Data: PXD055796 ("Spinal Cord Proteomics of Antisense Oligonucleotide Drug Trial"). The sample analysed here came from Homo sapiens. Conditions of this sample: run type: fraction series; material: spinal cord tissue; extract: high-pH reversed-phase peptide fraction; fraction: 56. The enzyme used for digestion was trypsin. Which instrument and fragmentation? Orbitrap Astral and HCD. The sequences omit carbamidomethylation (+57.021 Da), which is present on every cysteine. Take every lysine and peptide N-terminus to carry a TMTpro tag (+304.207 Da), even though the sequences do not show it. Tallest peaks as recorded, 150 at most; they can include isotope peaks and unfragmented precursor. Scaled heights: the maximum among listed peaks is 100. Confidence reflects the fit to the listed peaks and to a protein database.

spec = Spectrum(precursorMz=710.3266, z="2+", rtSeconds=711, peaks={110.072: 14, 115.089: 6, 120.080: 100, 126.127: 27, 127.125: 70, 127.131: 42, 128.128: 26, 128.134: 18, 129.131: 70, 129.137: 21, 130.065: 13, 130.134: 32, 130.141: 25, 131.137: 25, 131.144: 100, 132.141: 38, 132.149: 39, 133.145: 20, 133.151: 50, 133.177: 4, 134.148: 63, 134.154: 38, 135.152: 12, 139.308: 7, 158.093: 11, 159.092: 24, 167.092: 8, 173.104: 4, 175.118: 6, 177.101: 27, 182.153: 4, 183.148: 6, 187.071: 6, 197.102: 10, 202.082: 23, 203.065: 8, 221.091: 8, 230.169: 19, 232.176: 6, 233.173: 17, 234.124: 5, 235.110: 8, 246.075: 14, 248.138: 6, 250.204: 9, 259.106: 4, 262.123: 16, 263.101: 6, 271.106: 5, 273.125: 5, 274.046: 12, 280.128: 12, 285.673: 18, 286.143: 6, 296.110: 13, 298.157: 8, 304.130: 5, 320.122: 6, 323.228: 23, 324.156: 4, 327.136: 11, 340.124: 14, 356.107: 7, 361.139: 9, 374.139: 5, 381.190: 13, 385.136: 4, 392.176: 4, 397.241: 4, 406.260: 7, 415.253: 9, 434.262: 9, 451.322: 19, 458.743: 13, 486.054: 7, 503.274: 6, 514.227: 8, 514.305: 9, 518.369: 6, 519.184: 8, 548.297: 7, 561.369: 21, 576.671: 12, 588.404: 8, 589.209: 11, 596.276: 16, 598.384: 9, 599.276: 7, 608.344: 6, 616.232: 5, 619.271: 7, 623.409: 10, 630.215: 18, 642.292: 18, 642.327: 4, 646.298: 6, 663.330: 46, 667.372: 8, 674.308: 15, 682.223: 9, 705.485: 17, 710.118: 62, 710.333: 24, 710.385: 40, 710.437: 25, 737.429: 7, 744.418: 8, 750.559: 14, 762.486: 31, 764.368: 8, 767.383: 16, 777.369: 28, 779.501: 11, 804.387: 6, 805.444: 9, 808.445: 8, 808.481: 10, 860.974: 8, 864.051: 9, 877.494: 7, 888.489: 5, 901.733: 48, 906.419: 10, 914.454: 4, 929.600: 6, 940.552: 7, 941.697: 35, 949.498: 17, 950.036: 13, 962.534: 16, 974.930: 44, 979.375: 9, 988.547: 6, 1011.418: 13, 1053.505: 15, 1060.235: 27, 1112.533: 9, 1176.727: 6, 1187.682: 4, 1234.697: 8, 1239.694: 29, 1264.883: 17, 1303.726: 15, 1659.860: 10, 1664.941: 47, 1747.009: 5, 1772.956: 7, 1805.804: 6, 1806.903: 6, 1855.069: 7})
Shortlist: {"ENDWGFSNF": 0.65}
Marked peaks:
120.080	imm(F)
126.127	tag reporter
127.125	tag reporter
127.131	tag reporter
128.128	tag reporter
128.134	tag reporter
129.131	tag reporter
129.137	tag reporter
130.134	tag reporter
130.141	tag reporter
131.137	tag reporter
131.144	tag reporter
132.141	tag reporter
132.149	tag reporter
133.145	tag reporter
133.151	tag reporter
134.148	tag reporter
134.154	tag reporter
135.152	tag reporter
159.092	imm(W)
263.101	y2-NH3
280.128	y2
406.260	a1
434.262	b1
514.227	y4
548.297	b2
646.298	b3-NH3
663.330	b3
906.419	b5
1053.505	b6